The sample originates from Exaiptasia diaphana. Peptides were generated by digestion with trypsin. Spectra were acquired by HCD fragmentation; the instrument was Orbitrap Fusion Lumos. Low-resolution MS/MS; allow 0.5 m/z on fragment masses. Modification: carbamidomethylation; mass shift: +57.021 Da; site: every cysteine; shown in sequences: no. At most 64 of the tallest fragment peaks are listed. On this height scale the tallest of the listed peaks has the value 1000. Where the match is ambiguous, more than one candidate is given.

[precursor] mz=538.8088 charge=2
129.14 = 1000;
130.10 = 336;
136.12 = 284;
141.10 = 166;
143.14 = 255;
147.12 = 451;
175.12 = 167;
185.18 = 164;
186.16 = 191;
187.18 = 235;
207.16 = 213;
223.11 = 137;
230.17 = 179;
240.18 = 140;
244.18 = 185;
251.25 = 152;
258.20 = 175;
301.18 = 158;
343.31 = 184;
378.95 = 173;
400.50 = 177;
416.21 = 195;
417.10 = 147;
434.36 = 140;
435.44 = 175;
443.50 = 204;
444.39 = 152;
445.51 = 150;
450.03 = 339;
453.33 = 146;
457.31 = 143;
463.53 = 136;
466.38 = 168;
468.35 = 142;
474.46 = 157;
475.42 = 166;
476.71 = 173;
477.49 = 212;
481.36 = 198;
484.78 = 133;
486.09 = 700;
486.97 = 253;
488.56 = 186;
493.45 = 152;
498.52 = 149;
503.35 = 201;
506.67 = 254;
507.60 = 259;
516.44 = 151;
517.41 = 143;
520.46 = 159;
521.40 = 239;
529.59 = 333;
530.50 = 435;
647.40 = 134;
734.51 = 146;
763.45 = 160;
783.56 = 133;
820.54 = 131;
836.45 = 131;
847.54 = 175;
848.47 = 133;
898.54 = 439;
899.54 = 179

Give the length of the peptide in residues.
Number of residues: 9.

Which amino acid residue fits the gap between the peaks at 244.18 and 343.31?
Spacing 99.13 -> valine (V), residue mass 99.07.

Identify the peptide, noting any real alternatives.
KTYLNNVPK (probable, 85%)

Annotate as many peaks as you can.
147.12: y1, 244.18: y2, 343.31: y3, 457.31: y4, 847.54: y7, 230.17: b2, 734.51: b6, 129.14: y1-H2O, 529.59: precursor-H2O^2, 136.12: Imm-Y

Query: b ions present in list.
b2 and b6.

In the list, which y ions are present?
y1, y2, y3, y4 and y7.